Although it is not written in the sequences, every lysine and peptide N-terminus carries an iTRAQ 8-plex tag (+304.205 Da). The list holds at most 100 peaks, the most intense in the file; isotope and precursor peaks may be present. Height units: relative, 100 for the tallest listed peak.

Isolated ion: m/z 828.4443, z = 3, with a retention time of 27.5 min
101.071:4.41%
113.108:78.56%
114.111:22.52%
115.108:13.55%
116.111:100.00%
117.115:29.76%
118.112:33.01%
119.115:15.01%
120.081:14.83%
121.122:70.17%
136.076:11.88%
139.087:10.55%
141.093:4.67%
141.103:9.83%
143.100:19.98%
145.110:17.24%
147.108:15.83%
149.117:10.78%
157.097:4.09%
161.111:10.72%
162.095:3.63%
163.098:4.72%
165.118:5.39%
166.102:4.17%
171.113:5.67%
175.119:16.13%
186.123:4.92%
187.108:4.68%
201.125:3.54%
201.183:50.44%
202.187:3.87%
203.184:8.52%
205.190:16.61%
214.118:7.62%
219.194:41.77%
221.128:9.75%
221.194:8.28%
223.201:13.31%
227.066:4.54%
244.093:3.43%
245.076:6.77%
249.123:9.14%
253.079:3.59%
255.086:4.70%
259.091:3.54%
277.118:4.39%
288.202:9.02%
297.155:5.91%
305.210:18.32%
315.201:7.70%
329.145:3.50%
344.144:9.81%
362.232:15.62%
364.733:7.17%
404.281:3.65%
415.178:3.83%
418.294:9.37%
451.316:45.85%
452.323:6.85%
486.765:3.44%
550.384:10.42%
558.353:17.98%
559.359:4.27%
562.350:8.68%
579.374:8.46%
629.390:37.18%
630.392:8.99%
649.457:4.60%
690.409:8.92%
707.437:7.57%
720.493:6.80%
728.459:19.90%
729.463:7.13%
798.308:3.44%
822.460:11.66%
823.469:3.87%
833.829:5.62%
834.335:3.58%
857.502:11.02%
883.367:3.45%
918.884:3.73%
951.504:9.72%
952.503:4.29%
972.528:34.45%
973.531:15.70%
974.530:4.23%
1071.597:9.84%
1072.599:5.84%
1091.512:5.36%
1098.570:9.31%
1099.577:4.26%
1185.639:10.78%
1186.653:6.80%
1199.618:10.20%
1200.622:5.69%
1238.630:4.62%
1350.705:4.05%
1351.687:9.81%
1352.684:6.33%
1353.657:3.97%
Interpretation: GPVAVEDVNVTFEDQQK
Confidence: 99%
Modified residues: only the fixed ones
Calculated mass: 2482.3165 Da
Mass error: -2.2 ppm
Explained intensity: 59%
Bonds covered: 15 of 16
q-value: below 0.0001
From protein: Prefoldin subunit 4 (A0A3Q1EB55)
Residues: 7-23
Measured neutral mass: 2482.311 Da
Ion assignments:
- 101.071: imm. Q
- 113.108: reporter ion
- 114.111: reporter ion
- 115.108: reporter ion
- 116.111: reporter ion
- 117.115: reporter ion
- 118.112: reporter ion
- 119.115: reporter ion
- 121.122: reporter ion
- 305.210: whole tag
- 329.145: int DVN
- 344.144: int VED
- 362.232: b1
- 415.178: int AVED
- 451.316: y1
- 452.323: y1 isotope
- 558.353: b3
- 559.359: b3 isotope
- 562.350: y2-NH3
- 579.374: y2
- 629.390: b4
- 630.392: b4 isotope
- 690.409: y3-NH3
- 707.437: y3
- 728.459: b5
- 729.463: b5 isotope
- 822.460: y4
- 823.469: y4 isotope
- 857.502: b6
- 951.504: y5
- 952.503: y5 isotope
- 972.528: b7
- 973.531: b7 isotope
- 974.530: b7 2nd isotope
- 1071.597: b8
- 1072.599: b8 isotope
- 1098.570: y6
- 1099.577: y6 isotope
- 1185.639: b9
- 1199.618: y7
- 1200.622: y7 isotope

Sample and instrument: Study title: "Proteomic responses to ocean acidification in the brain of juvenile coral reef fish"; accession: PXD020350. The origin of the sample is Acanthochromis polyacanthus. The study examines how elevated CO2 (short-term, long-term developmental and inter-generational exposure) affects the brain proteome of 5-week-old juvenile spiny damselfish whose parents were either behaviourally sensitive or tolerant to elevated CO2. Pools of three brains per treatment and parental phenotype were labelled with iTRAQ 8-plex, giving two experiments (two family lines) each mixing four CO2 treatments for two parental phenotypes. Sample conditions: material: whole brain; time: juvenile, 5 weeks old; extract: protein, tryptic peptides, SCX fractionated; mixed channels: control and elevated CO2 (short-term, long-term, inter-generational) for sensitive and tolerant parental phenotypes. enzyme=trypsin. Which instrument? Q Exactive HF.